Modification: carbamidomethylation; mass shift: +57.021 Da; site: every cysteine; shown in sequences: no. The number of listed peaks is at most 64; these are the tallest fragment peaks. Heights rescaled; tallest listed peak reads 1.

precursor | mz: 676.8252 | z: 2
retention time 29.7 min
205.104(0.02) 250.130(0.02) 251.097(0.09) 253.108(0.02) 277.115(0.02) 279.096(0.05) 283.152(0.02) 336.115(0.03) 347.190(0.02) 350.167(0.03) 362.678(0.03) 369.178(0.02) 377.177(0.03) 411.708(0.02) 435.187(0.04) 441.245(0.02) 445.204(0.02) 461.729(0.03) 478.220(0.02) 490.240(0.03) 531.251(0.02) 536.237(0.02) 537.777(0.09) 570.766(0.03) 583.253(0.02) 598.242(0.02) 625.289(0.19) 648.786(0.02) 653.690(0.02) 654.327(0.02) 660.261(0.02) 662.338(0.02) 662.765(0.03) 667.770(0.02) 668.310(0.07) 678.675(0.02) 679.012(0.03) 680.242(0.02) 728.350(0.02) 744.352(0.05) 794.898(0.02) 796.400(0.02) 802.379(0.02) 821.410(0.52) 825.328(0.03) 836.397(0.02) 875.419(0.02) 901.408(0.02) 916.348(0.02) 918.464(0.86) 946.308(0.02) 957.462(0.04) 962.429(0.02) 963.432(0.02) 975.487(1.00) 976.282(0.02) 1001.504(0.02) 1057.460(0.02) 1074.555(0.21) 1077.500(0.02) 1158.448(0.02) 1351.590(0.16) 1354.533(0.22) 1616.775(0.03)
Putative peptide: DYVGPPVFTSDR
Confidence: confident
Competing matches: nothing close
Mods: none | Molecular formula: C61H89N15O20 | Calculated monoisotopic mass: 1351.6408 Da | Mass error: -3.7 ppm | Matched intensity: 71% | Bond coverage: 8 of 11 | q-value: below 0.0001 | Protein match: Lon protease homolog, mitochondrial (PIM1, A0A9W4UK69) | Position in protein: 856-867 | Neutral mass: 1351.636 Da | Residues whose order the peaks leave open: D1-Y2, S10-R12
Marked peaks:
ion	m/z
y3	377.177
y4	478.220
y5	625.289
y6(2+)	362.678
y7	821.410
y8	918.464
y9	975.487
y10	1074.555
y10(2+)	537.777
b2	279.096
b4	435.187
b7	728.350
b8	875.419
y9-H2O	957.462
a2	251.097
a3	350.167
precursor-NH3(2+)	668.310
int(PPVF)	441.245

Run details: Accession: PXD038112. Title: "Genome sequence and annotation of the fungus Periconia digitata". The sample was sourced from Periconia digitata. Sample conditions: strain: Y3 (CNCM I-4278); material: mycelium. The digestion used trypsin. Tandem mass spectra were obtained on timsTOF Pro.